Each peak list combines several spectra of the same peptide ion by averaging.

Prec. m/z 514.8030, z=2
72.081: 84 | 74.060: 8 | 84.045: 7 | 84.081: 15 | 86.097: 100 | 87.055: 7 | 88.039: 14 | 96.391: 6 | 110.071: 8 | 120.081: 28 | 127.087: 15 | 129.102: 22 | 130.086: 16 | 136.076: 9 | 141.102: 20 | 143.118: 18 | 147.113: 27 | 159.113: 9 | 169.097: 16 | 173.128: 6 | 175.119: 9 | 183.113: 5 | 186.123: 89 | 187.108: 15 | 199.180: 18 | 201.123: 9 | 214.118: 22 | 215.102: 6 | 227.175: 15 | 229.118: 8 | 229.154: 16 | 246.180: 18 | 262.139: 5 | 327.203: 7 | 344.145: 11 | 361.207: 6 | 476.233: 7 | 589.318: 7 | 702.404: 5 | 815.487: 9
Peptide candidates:
* NVLLLDDVK	very strong
Theoretical neutral mass: 1027.5914 Da; Share of listed intensity explained: 77%
Matched peaks:
72.081: 84 [V immonium] | 74.060: 8 [none] | 84.045: 7 [none] | 84.081: 15 [K-NH3 immonium] | 86.097: 100 [L/I immonium] | 87.055: 7 [a1] | 88.039: 14 [D immonium] | 96.391: 6 [none] | 110.071: 8 [none] | 120.081: 28 [none] | 127.087: 15 [none] | 129.102: 22 [y1-H2O] | 130.086: 16 [y1-NH3] | 136.076: 9 [none] | 141.102: 20 [none] | 143.118: 18 [none] | 147.113: 27 [y1] | 159.113: 9 [none] | 169.097: 16 [none] | 173.128: 6 [none] | 175.119: 9 [none] | 183.113: 5 [none] | 186.123: 89 [a2] | 187.108: 15 [internal DV-CO] | 199.180: 18 [internal LL-CO] | 201.123: 9 [internal LD-CO] | 214.118: 22 [b2] | 215.102: 6 [internal DV] | 227.175: 15 [internal LL] | 229.118: 8 [internal LD] | 229.154: 16 [y2-NH3] | 246.180: 18 [y2] | 262.139: 5 [none] | 327.203: 7 [b3] | 344.145: 11 [internal LDD] | 361.207: 6 [y3] | 476.233: 7 [y4] | 589.318: 7 [y5] | 702.404: 5 [y6] | 815.487: 9 [y7]

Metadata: Organism of origin: Escherichia coli. Fragmented using HCD.